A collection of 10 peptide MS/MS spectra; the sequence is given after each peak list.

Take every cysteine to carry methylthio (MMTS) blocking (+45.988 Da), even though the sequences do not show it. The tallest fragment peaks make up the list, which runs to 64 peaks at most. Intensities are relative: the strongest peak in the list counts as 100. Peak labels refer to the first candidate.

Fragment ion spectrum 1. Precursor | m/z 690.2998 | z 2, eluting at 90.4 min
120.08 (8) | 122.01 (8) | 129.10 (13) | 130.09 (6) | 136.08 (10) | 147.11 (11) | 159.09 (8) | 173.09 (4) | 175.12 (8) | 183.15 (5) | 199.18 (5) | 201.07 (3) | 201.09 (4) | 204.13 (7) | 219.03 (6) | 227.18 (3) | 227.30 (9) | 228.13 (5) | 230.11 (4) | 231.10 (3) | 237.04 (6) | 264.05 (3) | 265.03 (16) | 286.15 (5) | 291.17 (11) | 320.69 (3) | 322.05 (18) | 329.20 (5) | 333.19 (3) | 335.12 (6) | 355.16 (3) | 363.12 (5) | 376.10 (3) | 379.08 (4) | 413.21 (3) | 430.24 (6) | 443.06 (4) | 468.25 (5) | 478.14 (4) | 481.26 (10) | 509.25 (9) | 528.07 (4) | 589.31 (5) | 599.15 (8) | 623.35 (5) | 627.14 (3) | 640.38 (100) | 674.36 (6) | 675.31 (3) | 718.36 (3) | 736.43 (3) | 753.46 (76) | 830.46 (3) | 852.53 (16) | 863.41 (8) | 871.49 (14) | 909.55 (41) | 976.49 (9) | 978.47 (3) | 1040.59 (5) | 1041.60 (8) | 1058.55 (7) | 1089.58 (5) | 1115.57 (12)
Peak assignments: y1 (175.12), y3 (329.20), y4 (430.24), y6 (640.38), y6^2 (320.69), y7 (753.46), y8 (852.53), y9 (909.55), y10 (1058.55), y11 (1115.57), b2 (265.03), b3 (322.05), b5 (528.07), b6 (627.14), y4-17 (413.21), y6-17 (623.35), y7-17 (736.43), a1 (122.01), a2 (237.04), a6 (599.15), internal GCG (264.05), internal GCGV (363.12), internal DGCG (379.08)
Best match: CDGCGVLPITGPR
Probability correct: 0.99
Runners-up: nothing close
Formula: C55H94N16O17S4; Error: -1.1 ppm; Matched intensity: 60%; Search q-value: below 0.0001

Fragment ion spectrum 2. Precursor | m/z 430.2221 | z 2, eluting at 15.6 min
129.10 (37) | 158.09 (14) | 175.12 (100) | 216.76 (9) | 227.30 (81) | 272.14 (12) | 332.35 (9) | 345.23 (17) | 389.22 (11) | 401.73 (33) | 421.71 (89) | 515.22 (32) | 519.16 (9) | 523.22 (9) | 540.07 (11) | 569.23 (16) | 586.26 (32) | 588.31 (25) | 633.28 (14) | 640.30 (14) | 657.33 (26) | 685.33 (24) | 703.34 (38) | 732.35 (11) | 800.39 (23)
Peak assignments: y1 (175.12), y3 (345.23), y5 (588.31), y6 (703.34), b2 (272.14), b4 (515.22), b5 (586.26), b6 (685.33), y1-17 (158.09), b5-17 (569.23), a6 (657.33), precursor-17^2 (421.71)
Best match: RDNEAVR
Probability correct: 0.98
Runners-up: nothing close
Formula: C33H58N14O13; Error: -1.3 ppm; Matched intensity: 61%; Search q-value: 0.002

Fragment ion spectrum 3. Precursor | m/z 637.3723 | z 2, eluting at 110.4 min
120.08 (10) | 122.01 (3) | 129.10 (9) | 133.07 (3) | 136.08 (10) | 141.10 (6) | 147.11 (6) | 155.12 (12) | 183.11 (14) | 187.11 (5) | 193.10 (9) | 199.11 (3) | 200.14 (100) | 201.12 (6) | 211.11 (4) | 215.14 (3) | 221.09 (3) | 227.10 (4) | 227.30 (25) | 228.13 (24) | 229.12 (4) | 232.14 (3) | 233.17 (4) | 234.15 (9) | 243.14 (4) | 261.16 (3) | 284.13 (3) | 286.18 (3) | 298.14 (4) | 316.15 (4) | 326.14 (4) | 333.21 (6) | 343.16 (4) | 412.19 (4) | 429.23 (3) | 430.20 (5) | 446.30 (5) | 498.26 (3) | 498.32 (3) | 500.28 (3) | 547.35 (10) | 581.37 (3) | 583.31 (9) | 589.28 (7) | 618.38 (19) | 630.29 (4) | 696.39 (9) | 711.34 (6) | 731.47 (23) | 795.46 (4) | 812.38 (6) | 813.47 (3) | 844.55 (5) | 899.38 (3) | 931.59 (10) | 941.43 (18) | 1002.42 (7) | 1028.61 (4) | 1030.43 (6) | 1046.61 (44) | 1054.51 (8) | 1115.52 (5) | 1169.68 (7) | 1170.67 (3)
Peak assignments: y1 (147.11), y2 (234.15), y3 (333.21), y4 (446.30), y5 (547.35), y6 (618.38), y7 (731.47), y8 (844.55), y9 (931.59), y10 (1046.61), b2 (228.13), b3 (343.16), b4 (430.20), y1-18 (129.10), y10-18 (1028.61), b2-17 (211.11), b3-17 (326.14), b4-18 (412.19), a2 (200.14), internal SL-18 (183.11), internal VS (187.11), internal SL (201.12), internal TL (215.14), internal ID (229.12), internal LAT (286.18), internal IDS-18 (298.14), internal IDS (316.15), internal IDSL (429.23)
Best match: NIDSLLATLVSK
Probability correct: 0.99
Runners-up: nothing close
Formula: C56H100N14O19; Error: +0.9 ppm; Matched intensity: 61%; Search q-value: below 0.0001

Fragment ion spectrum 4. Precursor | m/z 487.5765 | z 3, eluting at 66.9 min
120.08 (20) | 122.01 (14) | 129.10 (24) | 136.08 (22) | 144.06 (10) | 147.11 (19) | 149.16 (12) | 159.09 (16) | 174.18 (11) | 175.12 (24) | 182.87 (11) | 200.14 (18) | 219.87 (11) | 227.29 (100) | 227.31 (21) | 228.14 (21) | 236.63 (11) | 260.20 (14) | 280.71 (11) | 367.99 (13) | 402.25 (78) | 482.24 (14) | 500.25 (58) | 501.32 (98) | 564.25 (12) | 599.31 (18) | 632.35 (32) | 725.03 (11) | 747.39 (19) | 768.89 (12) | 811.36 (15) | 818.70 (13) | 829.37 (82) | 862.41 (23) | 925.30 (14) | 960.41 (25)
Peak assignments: y1 (175.12), y3 (402.25), y4 (501.32), y5 (632.35), y6 (747.39), y7 (862.41), b4 (500.25), b5 (599.31), b7 (829.37), b8 (960.41), b4-18 (482.24), b7-18 (811.36), internal NI-28 (200.14), internal NI (228.14)
Best match: ERDVVDDMVNIR
Probability correct: 0.99
Runners-up: nothing close
Formula: C59H101N19O22S; Error: -0.9 ppm; Matched intensity: 57%; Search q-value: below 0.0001

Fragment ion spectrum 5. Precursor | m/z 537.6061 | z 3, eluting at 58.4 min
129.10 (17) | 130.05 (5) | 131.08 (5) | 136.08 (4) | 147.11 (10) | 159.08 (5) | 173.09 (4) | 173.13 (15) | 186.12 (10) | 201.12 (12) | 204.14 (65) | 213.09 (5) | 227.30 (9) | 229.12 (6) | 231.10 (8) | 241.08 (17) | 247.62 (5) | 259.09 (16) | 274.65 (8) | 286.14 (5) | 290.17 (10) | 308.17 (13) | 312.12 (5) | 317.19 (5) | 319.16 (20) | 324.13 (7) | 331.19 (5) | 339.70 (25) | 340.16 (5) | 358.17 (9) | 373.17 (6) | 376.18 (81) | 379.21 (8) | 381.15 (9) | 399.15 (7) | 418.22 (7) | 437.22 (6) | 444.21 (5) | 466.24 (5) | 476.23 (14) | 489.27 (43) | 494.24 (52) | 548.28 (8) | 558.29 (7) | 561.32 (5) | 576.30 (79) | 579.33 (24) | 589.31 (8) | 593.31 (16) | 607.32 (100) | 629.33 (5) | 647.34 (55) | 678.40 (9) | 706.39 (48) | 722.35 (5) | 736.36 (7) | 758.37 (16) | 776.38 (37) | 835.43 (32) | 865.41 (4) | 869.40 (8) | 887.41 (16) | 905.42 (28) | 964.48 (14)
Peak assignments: y1 (147.11), y2 (204.14), y3 (319.16), y4 (376.18), y5 (489.27), y6 (576.30), y7 (647.34), y8 (776.38), y9 (905.42), b3 (308.17), b4 (379.21), b5 (494.24), b5^2 (247.62), b6 (607.32), b7 (706.39), b8 (835.43), b8^2 (418.22), b9 (964.48), y1-18 (129.10), y2-18 (186.12), y4-18 (358.17), y6-18 (558.29), y7-18 (629.33), y8-18 (758.37), y9-18 (887.41), y9-18^2 (444.21), b5-18 (476.23), b6-18 (589.31), a6 (579.33), a7 (678.40), internal AS-28 (131.08), internal AS (159.08), internal SL-28 (173.13), internal SL (201.12), internal DL (229.12), internal EE-28 (231.10), internal EE-18 (241.08), internal EE (259.09), internal LGD (286.14), internal HAD (324.13), internal SLGD (373.17), internal GHAD (381.15), internal HADL (437.22)
Best match: LGHADLVEEASLGDGK
Probability correct: 0.99
Runners-up: nothing close
Formula: C68H111N19O26; Error: +1.1 ppm; Matched intensity: 86%; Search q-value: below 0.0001

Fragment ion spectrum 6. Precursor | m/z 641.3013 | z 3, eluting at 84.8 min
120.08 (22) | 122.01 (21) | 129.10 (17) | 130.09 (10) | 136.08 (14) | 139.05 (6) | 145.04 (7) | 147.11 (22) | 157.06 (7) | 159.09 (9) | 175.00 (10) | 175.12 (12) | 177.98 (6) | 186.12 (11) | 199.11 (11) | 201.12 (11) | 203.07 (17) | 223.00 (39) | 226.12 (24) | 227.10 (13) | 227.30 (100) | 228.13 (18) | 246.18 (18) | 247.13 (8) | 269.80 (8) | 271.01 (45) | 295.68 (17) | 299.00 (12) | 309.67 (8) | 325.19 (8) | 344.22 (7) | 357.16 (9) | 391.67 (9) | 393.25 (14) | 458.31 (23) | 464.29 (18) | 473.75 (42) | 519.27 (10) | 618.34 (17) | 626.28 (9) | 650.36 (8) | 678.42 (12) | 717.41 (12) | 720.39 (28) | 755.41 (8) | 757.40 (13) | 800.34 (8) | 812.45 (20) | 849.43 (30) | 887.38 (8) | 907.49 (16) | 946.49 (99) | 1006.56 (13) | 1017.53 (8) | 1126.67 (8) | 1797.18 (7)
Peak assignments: y1 (175.12), y4 (458.31), y6 (720.39), y7 (849.43), y8 (946.49), y8^2 (473.75), y9 (1017.53), b2 (228.13), b6-18 (626.28), b8-18 (800.34), b9-18 (887.38)
Best match: VQEEGTSSSAPECIGILR
Probability correct: 0.90
Runners-up: nothing close
Formula: C78H132N22O30S2; Error: -5.2 ppm; Matched intensity: 29%; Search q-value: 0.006

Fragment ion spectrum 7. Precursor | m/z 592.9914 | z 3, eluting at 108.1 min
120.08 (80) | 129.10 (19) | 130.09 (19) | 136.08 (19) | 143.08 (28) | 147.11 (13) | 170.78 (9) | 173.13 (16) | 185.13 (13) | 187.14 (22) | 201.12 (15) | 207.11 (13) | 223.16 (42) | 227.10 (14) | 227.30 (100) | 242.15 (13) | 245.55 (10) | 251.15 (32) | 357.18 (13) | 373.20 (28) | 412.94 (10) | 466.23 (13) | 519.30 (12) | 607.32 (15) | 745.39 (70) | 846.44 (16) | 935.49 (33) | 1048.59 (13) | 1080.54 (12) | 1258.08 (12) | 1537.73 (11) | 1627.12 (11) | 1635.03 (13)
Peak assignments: y1 (147.11), y4 (519.30), y6 (745.39), y6^2 (373.20), y7 (846.44), y9 (1080.54), b2 (143.08), y1-18 (129.10), y1-17 (130.09), internal LAG (242.15), imm F (120.08)
Best match: AASILAGLSFTPEMQLK
Probability correct: 0.90
Runners-up: nothing close
Formula: C80H133N19O24S; Error: +1.8 ppm; Matched intensity: 41%; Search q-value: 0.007

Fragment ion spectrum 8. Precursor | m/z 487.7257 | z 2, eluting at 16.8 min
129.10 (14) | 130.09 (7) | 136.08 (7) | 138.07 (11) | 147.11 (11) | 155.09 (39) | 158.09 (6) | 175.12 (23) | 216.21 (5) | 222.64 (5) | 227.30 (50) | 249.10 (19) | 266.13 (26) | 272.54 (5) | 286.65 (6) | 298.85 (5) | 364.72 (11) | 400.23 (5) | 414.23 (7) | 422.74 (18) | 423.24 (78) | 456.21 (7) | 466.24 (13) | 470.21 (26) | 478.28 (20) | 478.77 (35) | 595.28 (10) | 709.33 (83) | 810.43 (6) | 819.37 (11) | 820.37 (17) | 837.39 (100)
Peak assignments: y1 (175.12), y3 (466.24), y4 (595.28), y5 (709.33), y6 (837.39), b2 (266.13), y1-17 (158.09), y6-18 (819.37), y6-17 (820.37), b2-17 (249.10), imm Y (136.08)
Best match: HQNEQYR
Probability correct: 0.99
Runners-up: nothing close
Formula: C40H59N15O14; Error: +0.3 ppm; Matched intensity: 46%; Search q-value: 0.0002

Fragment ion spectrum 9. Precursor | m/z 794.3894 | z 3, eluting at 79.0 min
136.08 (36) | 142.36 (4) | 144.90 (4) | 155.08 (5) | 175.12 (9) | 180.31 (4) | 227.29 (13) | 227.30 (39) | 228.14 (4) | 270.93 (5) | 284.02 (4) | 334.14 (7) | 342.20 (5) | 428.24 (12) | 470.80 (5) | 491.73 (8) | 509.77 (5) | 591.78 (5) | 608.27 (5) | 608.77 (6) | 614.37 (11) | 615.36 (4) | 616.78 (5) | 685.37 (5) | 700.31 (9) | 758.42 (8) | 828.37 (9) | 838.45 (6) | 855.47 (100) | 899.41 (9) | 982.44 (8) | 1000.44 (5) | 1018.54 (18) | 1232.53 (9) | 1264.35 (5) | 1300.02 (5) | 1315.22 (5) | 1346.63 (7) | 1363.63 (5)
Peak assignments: y1 (175.12), y6 (614.37), y8 (758.42), y9 (855.47), y9^2 (428.24), y10 (1018.54), y10^2 (509.77), b6 (700.31), b7 (828.37), b8 (899.41), b9 (1000.44), b12 (1363.63), y7-18^2 (342.20), y9-17 (838.45), b9-18 (982.44), b9-18^2 (491.73), b11-18 (1232.53), b11-18^2 (616.78), internal PG (155.08), imm Y (136.08)
Best match: GHYNDLQATYSLYPGSPASALR
Probability correct: 0.90
Runners-up: nothing close
Formula: C106H157N29O34; Error: +0.7 ppm; Matched intensity: 67%; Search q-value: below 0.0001

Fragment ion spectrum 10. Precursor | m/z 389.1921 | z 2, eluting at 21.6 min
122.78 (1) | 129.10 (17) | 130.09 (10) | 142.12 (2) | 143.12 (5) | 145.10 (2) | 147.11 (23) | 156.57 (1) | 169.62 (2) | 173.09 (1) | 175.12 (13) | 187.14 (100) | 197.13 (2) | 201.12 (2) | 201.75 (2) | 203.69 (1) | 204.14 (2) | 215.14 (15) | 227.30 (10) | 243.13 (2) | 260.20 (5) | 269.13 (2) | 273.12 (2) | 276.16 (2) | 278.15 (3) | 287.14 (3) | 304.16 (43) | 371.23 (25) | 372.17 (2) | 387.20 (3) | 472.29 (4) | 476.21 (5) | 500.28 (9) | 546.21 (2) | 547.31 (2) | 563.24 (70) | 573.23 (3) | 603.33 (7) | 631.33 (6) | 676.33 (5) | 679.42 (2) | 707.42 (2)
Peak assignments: y1 (175.12), y2 (304.16), y4 (476.21), y5 (563.24), y6 (676.33), b2 (215.14), y2-17 (287.14), y5-17 (546.21), y5-18^2 (273.12), b2-18 (197.13), a2 (187.14), internal LS (201.12)
Best match: TLSGDER
Probability correct: 0.98
Runners-up: nothing close
Formula: C30H52N10O14; Error: +4.1 ppm; Matched intensity: 63%; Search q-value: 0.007

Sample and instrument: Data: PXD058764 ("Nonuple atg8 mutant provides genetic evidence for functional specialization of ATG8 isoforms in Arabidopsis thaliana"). The biological source of the sample is Arabidopsis thaliana. Protein digestion was performed with trypsin. Spectra from Orbitrap Exploris 480, fragmentation method HCD.